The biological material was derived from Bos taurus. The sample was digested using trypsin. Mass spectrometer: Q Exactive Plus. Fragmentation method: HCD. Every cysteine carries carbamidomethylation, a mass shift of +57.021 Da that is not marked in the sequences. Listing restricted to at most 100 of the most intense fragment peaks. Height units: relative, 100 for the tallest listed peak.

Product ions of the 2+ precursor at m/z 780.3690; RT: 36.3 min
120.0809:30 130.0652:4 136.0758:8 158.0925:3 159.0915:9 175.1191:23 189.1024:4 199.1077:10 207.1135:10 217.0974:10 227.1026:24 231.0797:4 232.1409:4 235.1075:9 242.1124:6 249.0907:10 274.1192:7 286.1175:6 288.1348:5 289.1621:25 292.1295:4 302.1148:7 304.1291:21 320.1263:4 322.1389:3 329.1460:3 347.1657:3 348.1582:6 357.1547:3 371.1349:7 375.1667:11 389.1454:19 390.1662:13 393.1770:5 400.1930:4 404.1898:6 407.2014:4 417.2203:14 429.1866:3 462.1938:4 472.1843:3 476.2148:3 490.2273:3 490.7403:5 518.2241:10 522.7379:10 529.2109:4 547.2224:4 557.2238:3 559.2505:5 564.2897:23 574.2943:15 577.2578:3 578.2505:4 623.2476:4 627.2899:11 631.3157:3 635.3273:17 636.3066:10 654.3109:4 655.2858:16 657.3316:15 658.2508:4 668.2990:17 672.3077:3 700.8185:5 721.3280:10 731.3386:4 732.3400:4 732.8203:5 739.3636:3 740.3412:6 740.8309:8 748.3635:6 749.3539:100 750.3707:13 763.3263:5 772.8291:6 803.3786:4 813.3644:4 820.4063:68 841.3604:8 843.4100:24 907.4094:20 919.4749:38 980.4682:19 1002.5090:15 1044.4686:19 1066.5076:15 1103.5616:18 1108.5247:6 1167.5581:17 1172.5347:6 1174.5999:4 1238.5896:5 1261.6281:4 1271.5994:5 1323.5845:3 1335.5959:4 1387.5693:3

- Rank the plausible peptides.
  1) FSSATM[Oxidation]VANAFQGGR [firm, 99%]

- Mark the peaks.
  175.12 [y(1)]; 232.14 [y(2)]; 289.16 [y(3)]; 417.22 [y(4)]; 564.29 [y(5)]; 635.33 [y(6)]; 820.41 [y(8)]; 919.47 [y(9)]; 1066.51 [y(10)]; 1167.56 [y(11)]; 1238.59 [y(12)]; 235.11 [b(2)]; 322.14 [b(3)]; 393.18 [b(4)]; 158.09 [y(1)-NH3]; 400.19 [y(4)-NH3]; 732.34 [y(7)-NH3]; 803.38 [y(8)-NH3]; 1002.51 [y(10)-CH4SO]; 1103.56 [y(11)-CH4SO]; 1174.60 [y(12)-CH4SO]; 1261.63 [y(13)-CH4SO]; 654.31 [y(13)-H2O++]; 217.10 [b(2)-H2O]; 304.13 [b(3)-H2O]; 375.17 [b(4)-H2O]; 476.21 [b(5)-H2O]; 577.26 [b(6)-CH4SO]; 623.25 [b(6)-H2O]; 207.11 [a(2)]; 748.36 [p-CH4SO++]; 231.08 [int. TM[Oxidation]-H2O]; 249.09 [int. TM[Oxidation]]; 302.11 [int. ATM[Oxidation]-H2O]; 320.13 [int. ATM[Oxidation]]; 348.16 [int. TM[Oxidation]V]; 404.19 [int. ANAF]; 120.08 [imm(F)]

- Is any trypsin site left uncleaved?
  The peptide contains none.

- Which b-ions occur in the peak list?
  b2, b3 and b4.